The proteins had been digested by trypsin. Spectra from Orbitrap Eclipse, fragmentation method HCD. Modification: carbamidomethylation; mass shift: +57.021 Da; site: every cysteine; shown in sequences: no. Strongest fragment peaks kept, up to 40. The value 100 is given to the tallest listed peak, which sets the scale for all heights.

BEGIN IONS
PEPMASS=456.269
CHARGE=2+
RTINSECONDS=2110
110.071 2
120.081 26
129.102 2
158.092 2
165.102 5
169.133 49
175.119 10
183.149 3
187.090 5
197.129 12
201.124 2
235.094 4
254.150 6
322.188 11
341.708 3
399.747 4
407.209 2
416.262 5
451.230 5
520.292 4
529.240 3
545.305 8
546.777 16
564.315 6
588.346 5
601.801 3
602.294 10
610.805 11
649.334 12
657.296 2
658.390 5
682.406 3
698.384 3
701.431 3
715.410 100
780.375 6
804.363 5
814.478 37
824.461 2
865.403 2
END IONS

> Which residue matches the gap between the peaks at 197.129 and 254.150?
The separation is 57.021, consistent with glycine (G) at residue mass 57.021.

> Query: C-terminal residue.
Arginine [R].

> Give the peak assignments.
y1 (175.119), y3 (416.262), y4 (545.305), y5 (658.390), y6 (715.410), y7 (814.478), b2 (197.129), b3 (254.150), y1-NH3 (158.092), y6-NH3 (698.384), a2 (169.133)

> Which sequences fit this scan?
PVGLEQLR
Posterior probability: 99%

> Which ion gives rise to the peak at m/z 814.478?
It is y7 at m/z 814.478: the last 7 residues (VGLEQLR), charge 1+.

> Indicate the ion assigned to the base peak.
The peak at m/z 715.410 belongs to y6, i.e. the last 6 residues (GLEQLR), charge 1+.

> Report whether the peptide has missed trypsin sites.
Missed cleavages: none.